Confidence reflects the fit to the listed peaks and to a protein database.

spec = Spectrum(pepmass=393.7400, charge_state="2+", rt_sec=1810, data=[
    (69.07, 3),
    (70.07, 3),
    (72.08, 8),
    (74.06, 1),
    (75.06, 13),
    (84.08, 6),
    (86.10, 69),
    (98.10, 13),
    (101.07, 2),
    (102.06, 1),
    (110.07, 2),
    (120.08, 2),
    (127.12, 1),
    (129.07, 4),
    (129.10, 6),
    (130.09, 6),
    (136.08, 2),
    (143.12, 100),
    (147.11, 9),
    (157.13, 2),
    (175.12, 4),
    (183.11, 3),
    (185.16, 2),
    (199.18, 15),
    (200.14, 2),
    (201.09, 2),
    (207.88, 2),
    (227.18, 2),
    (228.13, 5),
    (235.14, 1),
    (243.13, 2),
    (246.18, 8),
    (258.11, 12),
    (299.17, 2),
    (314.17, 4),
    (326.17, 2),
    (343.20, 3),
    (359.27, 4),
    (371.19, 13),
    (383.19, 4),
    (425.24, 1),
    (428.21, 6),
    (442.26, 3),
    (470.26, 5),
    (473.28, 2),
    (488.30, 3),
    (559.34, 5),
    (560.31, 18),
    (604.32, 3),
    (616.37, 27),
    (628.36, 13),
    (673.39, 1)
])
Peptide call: (+57.02)-IGAELVK
Assignment confidence: 75%
Alternative assignments: -
Explained peaks:
m/z 147.11: y1
m/z 246.18: y2
m/z 359.27: y3
m/z 488.30: y4
m/z 559.34: y5
m/z 616.37: y6
m/z 228.13: b2
m/z 299.17: b3
m/z 428.21: b4
m/z 129.10: y1-H2O
m/z 130.09: y1-NH3
m/z 143.12: a1
m/z 200.14: a2
m/z 101.07: internal GA-CO
m/z 129.07: internal GA
m/z 201.09: internal AE
m/z 243.13: internal EL
m/z 258.11: internal GAE
m/z 314.17: internal AEL
m/z 371.19: internal GAEL
m/z 72.08: imm V
m/z 84.08: imm K-NH3
m/z 86.10: imm L/I
m/z 102.06: imm E

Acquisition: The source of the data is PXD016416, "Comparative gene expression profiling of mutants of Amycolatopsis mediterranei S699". Species: Amycolatopsis mediterranei S699. Conditions of this sample: material: cells. Proteolytic enzyme: trypsin. These spectra were measured on Q Exactive.